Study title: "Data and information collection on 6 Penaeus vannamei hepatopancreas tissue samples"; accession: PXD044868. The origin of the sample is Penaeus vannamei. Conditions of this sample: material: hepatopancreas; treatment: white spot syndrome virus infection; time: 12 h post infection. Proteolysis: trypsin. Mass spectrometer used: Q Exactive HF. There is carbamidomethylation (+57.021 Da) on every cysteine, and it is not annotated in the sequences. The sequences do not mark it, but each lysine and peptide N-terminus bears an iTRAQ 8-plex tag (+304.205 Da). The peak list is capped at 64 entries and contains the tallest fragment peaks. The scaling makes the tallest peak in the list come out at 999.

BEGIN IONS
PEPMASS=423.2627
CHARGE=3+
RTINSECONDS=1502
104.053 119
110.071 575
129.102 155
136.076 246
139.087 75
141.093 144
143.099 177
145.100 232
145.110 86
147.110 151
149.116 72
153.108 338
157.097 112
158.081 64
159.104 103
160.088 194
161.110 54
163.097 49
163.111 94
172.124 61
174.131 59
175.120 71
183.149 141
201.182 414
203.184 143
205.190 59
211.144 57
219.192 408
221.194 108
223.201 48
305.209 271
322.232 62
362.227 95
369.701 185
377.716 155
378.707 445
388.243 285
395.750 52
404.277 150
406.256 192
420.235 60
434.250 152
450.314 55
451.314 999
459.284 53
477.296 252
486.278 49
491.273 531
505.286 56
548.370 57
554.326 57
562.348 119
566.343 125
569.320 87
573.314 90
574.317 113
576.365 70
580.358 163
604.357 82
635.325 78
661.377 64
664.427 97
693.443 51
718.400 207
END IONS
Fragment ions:
ion	m/z
y(1)	451.31
y(4)	664.43
b(1)	434.25
b(2)	491.27
b(3)	604.36
b(4)	661.38
b(5)	718.40
a(1)	406.26
a(3)	576.37
intact tag	305.21
Possible peptides:
1. EGIGGVK | 98%
Monoisotopic mass: 1266.7757 Da
Precursor mass error: -7.4 ppm
Backbone bonds with an ion: 6 of 6
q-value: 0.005
Organism: Penaeus vannamei